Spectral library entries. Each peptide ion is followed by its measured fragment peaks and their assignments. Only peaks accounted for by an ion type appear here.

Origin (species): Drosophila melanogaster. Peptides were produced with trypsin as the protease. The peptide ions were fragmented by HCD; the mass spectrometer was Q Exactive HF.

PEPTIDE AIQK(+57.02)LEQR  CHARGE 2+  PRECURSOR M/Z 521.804
84.045/20 [immonium E-H2O]
86.097/68 [immonium L/I]
101.071/38 [immonium Q]
157.134/100 [a(2)]
175.119/17 [y(1)]
185.128/18 [b(2)]
303.177/36 [y(2)]
420.738/32 [y(6)-H2O++]
421.232/42 [y(6)-NH3++]
432.220/15 [y(3)]
545.304/49 [y(4)]
730.421/48 [y(5)]
841.453/15 [y(6)-NH3]
858.479/44 [y(6)]
P(correct): 90%

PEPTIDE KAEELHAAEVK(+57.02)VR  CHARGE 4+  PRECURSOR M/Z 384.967
110.072/100 [immonium H]
173.092/33 [AE-CO internal]
175.119/53 [y(1)]
201.087/25 [AE internal]
209.103/16 [HA internal]
274.187/67 [y(2)]
279.689/37 [y(4)++]
346.174/24 [b(6)-NH3++]
354.687/19 [b(6)++]
381.693/14 [b(7)-NH3++]
417.213/13 [b(8)-NH3++]
441.194/11 [b(4)-NH3]
459.303/51 [y(3)]
481.732/12 [b(9)-NH3++]
483.778/27 [y(8)++]
554.283/11 [b(5)-NH3]
558.375/21 [y(4)]
571.311/12 [b(5)]
687.416/18 [y(5)]
758.450/29 [y(6)]
829.488/36 [y(7)]
P(correct): 90%

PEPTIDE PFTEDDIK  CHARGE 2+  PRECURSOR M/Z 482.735
70.066/100 [immonium P]
84.082/14 [immonium K-NH3]
86.097/79 [immonium L/I]
88.040/5 [immonium D]
120.081/8 [immonium F]
129.103/23 [y(1)-H2O]
130.087/13 [y(1)-NH3]
147.113/28 [y(1)]
217.134/35 [a(2)]
231.097/3 [TE internal]
242.187/3 [y(2)-H2O]
245.127/10 [b(2)]
260.197/23 [y(2)]
461.153/8 [TEDD internal]
490.249/5 [y(4)]
720.344/16 [y(6)]
867.407/8 [y(7)]
P(correct): 98%

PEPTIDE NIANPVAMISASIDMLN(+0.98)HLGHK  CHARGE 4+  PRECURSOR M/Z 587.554
200.139/100 [a(2)]
228.134/30 [b(2)]
341.191/23 [y(3)]
413.215/79 [b(4)]
510.269/25 [b(5)]
591.336/24 [y(5)]
668.841/21 [y(12)++]
680.375/25 [b(7)]
706.364/33 [y(6)]
712.360/35 [y(13)++]
768.884/21 [y(14)++]
950.478/25 [y(8)]
1065.520/65 [y(9)]
1423.687/29 [y(13)]
P(correct): 99%